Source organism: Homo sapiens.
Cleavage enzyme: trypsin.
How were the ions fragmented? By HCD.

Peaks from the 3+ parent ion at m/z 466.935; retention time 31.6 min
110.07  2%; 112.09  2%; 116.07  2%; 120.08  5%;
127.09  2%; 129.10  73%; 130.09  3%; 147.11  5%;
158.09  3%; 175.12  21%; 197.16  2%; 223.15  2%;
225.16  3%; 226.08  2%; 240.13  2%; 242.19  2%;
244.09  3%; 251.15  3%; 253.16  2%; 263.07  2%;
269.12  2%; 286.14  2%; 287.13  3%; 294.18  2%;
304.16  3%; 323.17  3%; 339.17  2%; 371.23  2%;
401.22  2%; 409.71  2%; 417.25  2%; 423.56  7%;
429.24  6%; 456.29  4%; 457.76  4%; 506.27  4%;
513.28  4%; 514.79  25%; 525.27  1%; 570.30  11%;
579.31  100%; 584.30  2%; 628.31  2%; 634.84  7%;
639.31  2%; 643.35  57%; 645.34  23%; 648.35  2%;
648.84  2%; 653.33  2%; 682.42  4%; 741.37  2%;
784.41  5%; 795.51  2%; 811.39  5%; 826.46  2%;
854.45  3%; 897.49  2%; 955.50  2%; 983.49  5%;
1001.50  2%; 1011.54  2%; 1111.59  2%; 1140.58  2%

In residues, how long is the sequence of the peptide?
The peptide is 11 residues long.

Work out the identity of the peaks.
175.12 is y1 +R, 304.16 is y2 +E, 417.25 is y3 +I, 645.34 is y5 +PM, 323.17 is y5^2, 401.22 is y6^2 +R, 457.76 is y7^2 +L, 514.79 is y8^2 +N, 579.31 is y9^2 +E, 643.35 is y10^2 +K, 429.24 is y10^3, 242.19 is b2 +LK, 371.23 is b3 +E, 158.09 is y1-NH3, 287.13 is y2-NH3, 628.31 is y5-NH3, 784.41 is y6-NH3, 897.49 is y7-NH3, 1011.54 is y8-NH3, 506.27 is y8-NH3^2, 1140.58 is y9-NH3, 570.30 is y9-H2O^2, 634.84 is y10-NH3^2, 225.16 is b2-NH3, 226.08 is internal EN-H2O, 244.09 is internal EN, 513.28 is internal ENLR, 112.09 is immonium R-NH3

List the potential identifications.
LKENLRPMIER, probability 99%